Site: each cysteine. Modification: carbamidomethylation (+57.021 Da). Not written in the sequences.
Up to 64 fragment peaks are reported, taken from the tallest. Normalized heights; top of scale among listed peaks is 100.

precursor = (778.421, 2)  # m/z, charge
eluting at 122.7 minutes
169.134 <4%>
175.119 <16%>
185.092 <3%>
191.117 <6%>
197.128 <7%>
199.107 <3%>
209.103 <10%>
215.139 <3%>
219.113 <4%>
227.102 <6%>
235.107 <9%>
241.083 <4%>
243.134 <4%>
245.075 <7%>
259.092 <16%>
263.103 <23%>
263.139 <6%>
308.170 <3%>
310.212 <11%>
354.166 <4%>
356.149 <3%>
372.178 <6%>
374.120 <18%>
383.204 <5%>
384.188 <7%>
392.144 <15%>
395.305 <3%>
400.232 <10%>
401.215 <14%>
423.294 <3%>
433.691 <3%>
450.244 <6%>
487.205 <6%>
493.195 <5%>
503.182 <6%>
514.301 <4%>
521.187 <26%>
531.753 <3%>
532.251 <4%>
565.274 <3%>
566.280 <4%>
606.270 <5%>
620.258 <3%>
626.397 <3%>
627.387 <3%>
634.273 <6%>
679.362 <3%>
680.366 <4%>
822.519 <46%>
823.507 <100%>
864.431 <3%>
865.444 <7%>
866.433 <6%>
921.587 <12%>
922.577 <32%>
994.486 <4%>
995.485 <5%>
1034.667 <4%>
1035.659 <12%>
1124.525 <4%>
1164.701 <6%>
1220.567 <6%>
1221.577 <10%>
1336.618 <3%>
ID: FDEEIVPVLIPQ[Deamidated]R - secure, 98%
PTMs: deamidation on Q12
Chemical formula: C72H114N16O22
Share of listed intensity explained: 66%
Bonds covered: 9 of 12
Protein match: Acetyl-CoA acetyltransferase (Acetoacetyl-CoA thiolase) (phaA, Q1LNN6)
Position in protein: 195-207
Neutral mass: 1554.827 Da
Peak labels: 169.13: int VP-CO; 175.12: y1; 197.13: int VP; 199.11: int PQ[Deamidated]-CO; 215.14: int EI-CO; 227.10: int PQ[Deamidated]; 235.11: a2; 241.08: int EE-H2O; 243.13: int EI; 245.08: int DE; 259.09: int EE; 263.10: b2; 310.21: int IVP; 354.17: int EEI-H2O; 372.18: int EEI; 374.12: int DEE; 383.20: y3-H2O; 384.19: y3-NH3; 392.14: b3; 401.22: y3; 423.29: int PVLI; 487.21: int DEEI; 493.20: a4; 503.18: b4-H2O; 514.30: y4; 521.19: b4; 627.39: y5; 634.27: b5; 823.51: y7; 922.58: y8; 1035.66: y9; 1164.70: y10

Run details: Sampled organism(s): Cupriavidus metallidurans CH34. Experimental condition: medium: Tris-buffered mineral salt medium with sodium gluconate. Digest: trypsin. Peptides were fragmented with HCD and the spectra were recorded on Orbitrap Exploris 480.